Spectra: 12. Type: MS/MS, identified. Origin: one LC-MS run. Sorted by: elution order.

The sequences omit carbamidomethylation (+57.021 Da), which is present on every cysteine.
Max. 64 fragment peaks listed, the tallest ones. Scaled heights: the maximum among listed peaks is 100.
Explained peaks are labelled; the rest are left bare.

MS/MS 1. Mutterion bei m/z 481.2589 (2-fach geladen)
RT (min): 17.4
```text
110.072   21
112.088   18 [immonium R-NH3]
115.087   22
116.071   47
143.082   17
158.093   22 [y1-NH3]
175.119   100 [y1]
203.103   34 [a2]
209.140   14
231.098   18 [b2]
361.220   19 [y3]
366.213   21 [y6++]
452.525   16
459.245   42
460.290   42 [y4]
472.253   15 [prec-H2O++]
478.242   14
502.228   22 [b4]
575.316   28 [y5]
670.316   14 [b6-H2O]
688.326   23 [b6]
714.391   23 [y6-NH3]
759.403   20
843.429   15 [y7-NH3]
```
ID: TERDVSVR - confident
Mods: none | Precursor mass error: +4.6 ppm | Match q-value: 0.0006

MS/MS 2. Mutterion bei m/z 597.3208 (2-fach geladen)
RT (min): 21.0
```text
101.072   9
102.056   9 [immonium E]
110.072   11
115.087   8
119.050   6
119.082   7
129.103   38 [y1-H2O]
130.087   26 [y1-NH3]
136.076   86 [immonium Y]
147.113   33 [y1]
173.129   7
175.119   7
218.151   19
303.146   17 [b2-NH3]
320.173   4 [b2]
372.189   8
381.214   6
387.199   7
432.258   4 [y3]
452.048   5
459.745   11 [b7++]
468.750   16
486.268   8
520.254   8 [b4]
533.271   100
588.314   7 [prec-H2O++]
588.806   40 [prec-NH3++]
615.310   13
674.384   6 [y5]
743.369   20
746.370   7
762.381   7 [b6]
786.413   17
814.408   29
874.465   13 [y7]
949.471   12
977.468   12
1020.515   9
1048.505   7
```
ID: YRAELEREK - confident
Mods: none | Precursor mass error: +5.9 ppm | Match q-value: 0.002

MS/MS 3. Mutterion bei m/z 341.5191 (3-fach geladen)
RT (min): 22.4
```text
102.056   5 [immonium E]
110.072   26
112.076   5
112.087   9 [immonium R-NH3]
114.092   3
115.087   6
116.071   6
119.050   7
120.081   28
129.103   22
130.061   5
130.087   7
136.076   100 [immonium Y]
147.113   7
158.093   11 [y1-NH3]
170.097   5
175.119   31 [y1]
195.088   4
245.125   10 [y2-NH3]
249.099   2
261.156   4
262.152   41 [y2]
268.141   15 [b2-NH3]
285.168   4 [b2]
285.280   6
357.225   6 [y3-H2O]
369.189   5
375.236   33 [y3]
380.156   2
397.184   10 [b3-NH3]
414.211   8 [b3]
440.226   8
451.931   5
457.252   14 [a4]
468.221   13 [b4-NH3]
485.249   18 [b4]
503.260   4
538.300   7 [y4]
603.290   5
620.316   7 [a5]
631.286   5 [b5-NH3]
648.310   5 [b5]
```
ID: QREAYLSR - confident
Mods: none | Precursor mass error: +4.9 ppm | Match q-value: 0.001

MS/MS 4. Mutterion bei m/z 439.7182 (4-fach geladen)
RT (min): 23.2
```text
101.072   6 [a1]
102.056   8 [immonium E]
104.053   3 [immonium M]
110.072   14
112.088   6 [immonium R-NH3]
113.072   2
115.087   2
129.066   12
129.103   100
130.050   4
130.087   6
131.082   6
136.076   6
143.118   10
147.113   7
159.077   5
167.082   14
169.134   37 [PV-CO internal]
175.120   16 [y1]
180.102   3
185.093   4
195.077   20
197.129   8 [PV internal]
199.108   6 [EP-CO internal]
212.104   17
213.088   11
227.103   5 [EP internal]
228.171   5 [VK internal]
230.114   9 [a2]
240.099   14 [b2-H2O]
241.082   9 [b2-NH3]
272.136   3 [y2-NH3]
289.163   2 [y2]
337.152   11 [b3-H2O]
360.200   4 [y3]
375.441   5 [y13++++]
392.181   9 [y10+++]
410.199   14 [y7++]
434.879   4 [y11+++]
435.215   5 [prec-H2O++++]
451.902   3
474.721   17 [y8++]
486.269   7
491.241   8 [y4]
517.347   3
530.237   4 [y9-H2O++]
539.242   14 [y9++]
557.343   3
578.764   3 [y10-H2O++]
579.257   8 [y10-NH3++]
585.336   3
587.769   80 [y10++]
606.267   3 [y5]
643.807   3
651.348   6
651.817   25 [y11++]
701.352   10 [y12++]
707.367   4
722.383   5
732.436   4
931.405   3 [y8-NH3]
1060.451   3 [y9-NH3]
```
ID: QEPVKPEEGRDMANR - confident
Mods: none | Precursor mass error: +3.8 ppm | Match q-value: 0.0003

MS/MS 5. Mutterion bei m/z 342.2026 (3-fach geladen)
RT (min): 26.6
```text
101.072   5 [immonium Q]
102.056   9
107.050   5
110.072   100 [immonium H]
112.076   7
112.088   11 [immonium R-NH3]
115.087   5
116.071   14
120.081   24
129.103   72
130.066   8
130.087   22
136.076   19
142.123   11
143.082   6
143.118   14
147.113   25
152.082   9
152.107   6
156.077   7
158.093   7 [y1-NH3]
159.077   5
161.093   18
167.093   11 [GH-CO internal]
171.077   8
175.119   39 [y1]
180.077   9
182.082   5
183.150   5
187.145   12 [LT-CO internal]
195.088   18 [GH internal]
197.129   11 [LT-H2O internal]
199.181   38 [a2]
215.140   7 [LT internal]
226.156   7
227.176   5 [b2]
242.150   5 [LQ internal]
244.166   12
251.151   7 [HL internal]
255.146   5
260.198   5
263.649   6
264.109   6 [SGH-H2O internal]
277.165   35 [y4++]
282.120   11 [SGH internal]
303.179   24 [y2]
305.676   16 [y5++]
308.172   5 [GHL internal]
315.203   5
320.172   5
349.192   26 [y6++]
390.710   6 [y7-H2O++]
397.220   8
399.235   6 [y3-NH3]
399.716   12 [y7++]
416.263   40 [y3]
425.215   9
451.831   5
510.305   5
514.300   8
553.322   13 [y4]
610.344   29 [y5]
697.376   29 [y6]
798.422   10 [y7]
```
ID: LLTSGHLQR - confident
Mods: none | Precursor mass error: +3.4 ppm | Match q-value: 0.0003

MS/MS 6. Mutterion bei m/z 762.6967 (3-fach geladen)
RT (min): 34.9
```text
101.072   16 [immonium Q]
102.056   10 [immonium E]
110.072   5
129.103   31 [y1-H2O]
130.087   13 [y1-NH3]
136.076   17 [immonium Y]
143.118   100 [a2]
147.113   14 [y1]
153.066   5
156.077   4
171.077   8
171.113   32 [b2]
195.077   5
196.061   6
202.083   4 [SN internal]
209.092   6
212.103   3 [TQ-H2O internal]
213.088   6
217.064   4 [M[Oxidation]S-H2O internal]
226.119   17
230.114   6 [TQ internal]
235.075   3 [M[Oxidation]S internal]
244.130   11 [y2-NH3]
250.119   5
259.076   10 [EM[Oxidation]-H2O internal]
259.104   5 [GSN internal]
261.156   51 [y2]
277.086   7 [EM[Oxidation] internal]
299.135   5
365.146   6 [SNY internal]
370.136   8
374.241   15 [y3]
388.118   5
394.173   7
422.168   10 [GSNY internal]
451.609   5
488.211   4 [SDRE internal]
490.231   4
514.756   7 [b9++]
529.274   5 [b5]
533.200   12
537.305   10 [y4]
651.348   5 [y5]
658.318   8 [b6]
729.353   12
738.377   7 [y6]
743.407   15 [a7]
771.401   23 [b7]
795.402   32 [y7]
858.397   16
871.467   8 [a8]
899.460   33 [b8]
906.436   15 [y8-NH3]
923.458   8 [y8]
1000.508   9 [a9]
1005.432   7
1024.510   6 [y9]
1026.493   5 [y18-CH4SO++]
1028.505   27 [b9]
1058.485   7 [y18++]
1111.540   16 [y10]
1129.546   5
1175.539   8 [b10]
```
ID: AVSDRELQEM[Oxidation]STQGSNYINK - confident
Mods: oxidation on M10 | Precursor mass error: +3.9 ppm | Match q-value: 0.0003

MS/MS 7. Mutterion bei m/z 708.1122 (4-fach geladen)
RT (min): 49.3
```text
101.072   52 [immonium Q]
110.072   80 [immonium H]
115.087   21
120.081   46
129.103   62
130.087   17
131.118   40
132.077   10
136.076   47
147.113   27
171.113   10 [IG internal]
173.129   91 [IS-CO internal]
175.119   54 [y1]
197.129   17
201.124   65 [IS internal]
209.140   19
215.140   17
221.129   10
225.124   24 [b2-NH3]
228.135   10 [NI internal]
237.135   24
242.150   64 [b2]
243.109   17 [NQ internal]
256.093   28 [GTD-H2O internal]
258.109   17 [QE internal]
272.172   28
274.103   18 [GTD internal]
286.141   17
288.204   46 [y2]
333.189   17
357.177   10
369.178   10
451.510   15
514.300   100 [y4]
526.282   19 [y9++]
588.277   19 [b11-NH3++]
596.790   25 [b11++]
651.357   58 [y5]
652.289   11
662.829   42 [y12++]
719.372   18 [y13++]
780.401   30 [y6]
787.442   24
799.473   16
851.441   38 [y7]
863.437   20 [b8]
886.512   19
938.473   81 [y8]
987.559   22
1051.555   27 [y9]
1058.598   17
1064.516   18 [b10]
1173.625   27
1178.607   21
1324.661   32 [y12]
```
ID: IQEGAHNISNQLSIGTDISAEHPELR - confident
Mods: none | Precursor mass error: +5.1 ppm | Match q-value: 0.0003

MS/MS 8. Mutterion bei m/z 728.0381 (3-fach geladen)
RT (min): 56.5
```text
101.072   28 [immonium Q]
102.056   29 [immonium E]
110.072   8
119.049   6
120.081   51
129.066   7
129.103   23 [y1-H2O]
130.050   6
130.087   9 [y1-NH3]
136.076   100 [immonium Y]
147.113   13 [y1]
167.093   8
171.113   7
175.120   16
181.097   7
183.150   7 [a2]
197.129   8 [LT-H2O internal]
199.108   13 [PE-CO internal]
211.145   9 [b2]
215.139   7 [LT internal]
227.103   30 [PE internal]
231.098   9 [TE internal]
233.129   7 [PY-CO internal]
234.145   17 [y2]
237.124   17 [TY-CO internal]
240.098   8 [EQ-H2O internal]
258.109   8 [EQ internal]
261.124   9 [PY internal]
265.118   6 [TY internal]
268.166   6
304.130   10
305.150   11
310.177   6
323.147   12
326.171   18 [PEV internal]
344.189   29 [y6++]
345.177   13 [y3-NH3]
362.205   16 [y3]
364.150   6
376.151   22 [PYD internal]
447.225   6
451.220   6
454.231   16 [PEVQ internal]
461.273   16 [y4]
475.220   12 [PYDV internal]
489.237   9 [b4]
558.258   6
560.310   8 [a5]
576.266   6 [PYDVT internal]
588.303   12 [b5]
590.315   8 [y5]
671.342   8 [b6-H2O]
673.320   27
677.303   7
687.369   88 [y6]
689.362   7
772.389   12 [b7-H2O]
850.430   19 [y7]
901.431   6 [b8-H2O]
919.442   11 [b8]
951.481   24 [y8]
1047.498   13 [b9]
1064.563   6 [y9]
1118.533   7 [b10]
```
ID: LPYDVTTEQALTYPEVQSK - confident
Mods: none | Precursor mass error: +3.8 ppm | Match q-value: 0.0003

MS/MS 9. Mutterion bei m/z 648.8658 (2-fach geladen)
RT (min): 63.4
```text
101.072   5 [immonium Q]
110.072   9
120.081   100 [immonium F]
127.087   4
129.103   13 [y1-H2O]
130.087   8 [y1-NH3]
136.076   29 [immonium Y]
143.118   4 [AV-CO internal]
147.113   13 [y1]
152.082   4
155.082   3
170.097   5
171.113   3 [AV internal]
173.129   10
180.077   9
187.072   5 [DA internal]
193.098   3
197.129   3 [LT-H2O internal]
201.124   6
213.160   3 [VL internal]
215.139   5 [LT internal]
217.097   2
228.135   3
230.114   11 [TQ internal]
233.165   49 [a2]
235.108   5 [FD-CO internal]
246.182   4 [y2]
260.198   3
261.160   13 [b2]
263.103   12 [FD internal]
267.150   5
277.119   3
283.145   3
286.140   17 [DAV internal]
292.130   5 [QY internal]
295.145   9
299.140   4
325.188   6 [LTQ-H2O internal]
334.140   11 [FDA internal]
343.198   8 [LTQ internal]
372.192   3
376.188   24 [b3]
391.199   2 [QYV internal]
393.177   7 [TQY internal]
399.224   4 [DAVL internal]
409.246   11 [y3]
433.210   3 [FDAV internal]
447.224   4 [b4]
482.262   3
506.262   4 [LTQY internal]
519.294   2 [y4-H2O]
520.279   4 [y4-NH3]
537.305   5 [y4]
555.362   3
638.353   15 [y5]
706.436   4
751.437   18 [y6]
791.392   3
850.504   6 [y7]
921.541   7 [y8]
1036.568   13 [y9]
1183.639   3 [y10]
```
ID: LFDAVLTQYVK - confident
Mods: none | Precursor mass error: +3.5 ppm | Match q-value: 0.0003

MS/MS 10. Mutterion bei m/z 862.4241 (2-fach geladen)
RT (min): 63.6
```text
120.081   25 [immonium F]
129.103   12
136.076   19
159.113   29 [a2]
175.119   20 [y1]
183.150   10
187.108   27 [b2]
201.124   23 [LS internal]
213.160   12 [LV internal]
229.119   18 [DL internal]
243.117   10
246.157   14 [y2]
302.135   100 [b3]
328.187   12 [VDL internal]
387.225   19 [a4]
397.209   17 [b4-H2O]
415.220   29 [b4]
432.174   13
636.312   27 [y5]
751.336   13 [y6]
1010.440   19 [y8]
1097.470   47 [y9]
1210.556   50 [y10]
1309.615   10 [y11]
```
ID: SVDLVLSCVDNFEAR - confident
Mods: only the fixed ones | Precursor mass error: +5.2 ppm | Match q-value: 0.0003

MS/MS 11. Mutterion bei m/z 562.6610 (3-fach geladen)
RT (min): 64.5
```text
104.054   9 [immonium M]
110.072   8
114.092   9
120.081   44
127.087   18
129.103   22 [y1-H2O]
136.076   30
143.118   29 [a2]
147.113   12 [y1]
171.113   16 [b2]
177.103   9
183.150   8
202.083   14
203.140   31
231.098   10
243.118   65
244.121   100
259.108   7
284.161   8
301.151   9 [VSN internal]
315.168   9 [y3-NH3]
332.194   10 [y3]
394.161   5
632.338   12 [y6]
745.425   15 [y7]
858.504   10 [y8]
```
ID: AVMVSNILLISNVNAK - probable
Mods: none | Precursor mass error: +3.9 ppm | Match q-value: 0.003

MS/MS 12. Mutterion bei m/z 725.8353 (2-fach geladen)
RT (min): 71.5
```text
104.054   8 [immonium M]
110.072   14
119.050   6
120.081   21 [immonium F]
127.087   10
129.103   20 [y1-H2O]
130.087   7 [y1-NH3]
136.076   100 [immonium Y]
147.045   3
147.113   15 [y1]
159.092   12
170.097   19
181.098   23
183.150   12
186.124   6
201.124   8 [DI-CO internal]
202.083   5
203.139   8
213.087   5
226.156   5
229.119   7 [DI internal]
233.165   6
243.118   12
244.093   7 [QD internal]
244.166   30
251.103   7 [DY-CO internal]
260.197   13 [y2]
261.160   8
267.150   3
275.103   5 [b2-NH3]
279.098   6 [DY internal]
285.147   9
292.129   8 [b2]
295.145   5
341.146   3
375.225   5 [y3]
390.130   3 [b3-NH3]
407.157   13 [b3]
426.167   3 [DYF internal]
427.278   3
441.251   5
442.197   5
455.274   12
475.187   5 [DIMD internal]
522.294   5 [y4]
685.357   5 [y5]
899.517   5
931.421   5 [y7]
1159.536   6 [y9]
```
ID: YQDIMDYFDLK - confident
Mods: none | Precursor mass error: +5.1 ppm | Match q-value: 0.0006

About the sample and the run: Derived from Equus caballus. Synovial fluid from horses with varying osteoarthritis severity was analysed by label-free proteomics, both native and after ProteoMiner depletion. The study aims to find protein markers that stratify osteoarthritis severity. Recorded for this sample: material: synovial fluid; extract: ProteoMiner depleted. The protein sample was treated with trypsin for digestion. Recorded on Q Exactive.